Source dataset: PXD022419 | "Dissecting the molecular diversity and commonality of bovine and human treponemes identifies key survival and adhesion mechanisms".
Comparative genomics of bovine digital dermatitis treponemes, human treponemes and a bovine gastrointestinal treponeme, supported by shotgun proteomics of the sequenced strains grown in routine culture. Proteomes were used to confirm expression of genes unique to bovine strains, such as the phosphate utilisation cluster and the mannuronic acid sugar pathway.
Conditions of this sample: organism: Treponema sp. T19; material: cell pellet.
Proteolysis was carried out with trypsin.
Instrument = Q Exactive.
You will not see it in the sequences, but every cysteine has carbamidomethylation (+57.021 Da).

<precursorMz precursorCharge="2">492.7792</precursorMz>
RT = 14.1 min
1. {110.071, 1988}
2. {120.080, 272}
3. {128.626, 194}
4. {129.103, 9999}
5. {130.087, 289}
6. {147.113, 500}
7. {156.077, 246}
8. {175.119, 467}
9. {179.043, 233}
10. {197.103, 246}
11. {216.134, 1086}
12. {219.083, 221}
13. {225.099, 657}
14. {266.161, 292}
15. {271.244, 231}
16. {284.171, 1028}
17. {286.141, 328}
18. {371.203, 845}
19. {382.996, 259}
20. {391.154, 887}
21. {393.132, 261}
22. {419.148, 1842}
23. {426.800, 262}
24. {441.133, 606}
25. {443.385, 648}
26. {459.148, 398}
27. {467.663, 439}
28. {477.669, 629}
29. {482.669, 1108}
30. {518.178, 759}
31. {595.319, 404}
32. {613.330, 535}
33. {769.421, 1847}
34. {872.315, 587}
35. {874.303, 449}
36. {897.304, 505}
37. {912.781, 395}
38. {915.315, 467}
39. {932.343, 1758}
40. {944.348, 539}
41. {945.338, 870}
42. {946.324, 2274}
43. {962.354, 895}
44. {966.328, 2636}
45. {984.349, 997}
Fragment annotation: 147.113 -> y_1 +K, 284.171 -> y_2 +H, 371.203 -> y_3 +S, 613.330 -> y_5 +EL, 769.421 -> y_7 +GV, 216.134 -> b_2 +SK, 129.103 -> y_1-H2O, 130.087 -> y_1-NH3, 266.161 -> y_2-H2O, 595.319 -> y_5-H2O, 286.141 -> internal GVE, 110.071 -> H immonium
Putative peptide: SKGVELSHK
Conf.: almost certain
Mass error: +3.9 ppm
Share of listed intensity explained: 45%
Bonds covered: 5 of 8
Protein match: AMP-dependent synthetase/ligase domain-containing protein (HMPREF9195_00215, A0AA87TH25)
Precursor neutral mass: 983.544 Da
Order not fixed by the main ion series: S1-K2, G3-V4, E5-L6